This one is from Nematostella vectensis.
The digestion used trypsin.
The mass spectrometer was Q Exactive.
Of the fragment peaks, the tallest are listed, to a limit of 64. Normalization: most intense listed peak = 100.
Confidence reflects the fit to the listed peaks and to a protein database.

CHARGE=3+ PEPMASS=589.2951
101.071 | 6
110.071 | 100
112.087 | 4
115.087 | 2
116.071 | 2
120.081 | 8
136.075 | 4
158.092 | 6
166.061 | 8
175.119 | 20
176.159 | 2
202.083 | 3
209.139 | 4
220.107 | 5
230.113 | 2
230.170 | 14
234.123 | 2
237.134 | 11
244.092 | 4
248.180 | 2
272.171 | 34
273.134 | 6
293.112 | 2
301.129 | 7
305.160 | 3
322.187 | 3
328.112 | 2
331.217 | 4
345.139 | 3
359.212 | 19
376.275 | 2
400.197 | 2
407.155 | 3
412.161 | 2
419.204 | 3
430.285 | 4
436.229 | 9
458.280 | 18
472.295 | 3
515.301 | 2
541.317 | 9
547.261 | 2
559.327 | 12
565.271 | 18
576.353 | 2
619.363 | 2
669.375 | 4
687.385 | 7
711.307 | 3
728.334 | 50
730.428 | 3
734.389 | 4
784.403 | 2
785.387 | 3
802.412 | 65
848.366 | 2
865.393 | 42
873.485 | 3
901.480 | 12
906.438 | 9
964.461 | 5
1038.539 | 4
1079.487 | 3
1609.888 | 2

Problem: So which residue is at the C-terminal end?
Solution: Arginine [R].

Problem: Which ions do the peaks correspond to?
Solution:
110.071,immonium H
802.412,b5
728.334,y5
865.393,y6
175.119,y1
359.212,b1
565.271,y4
458.280,b2
230.170,whole tag
559.327,b3
901.480,b6
237.134,internal VH
436.229,y3
541.317,b3-H2O
120.081,immonium F
687.385,b4
301.129,internal HY
101.071,immonium Q
158.092,y1-NH3
273.134,internal HY-CO
964.461,y7
136.075,immonium Y
1038.539,b7
331.217,a1
244.092,internal QD
209.139,internal VH-CO
430.285,a2
669.375,b4-H2O
112.087,immonium R-NH3
419.204,y3-NH3
1079.487,y8
322.187,y2
873.485,a6
305.160,y2-NH3
407.155,internal YEN
711.307,y5-NH3
785.387,b5-NH3
345.139,internal TQD
293.112,internal YE
848.366,y6-NH3
547.261,y4-H2O
784.403,b5-H2O
400.197,internal VHY
230.113,internal TQ

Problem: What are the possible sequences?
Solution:
#1 (+229.16)-EVTQDVHYENFR, 99%